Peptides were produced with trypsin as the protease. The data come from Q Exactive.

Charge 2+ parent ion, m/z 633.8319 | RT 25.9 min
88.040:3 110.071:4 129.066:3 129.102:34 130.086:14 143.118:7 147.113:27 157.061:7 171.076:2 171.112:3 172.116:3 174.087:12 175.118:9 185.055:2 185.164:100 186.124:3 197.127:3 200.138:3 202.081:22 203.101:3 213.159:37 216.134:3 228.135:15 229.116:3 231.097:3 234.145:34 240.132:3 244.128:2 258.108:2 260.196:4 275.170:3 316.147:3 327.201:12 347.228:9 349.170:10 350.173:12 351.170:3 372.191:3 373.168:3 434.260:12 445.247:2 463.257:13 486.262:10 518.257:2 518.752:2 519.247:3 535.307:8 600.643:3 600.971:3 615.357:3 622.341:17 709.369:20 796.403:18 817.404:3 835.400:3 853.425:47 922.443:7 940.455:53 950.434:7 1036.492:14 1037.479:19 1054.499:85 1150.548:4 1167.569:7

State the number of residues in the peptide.
It has 13 residues.

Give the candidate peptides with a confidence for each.
VLNSGSSSTSSLK
How sure: confident
Other contenders: none close

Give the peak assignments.
129.102 = y1-H2O; 130.086 = y1-NH3; 147.113 = y1; 174.087 = int. NS-CO; 185.164 = a2; 200.138 = int. LN-CO; 202.081 = int. NS; 213.159 = b2; 228.135 = int. LN; 260.196 = y2; 327.201 = b3; 347.228 = y3; 434.260 = y4; 518.752 = y11-H2O++; 535.307 = y5; 622.341 = y6; 709.369 = y7; 796.403 = y8; 853.425 = y9; 922.443 = y10-H2O; 940.455 = y10; 1036.492 = y11-H2O; 1037.479 = y11-NH3; 1054.499 = y11; 1150.548 = y12-NH3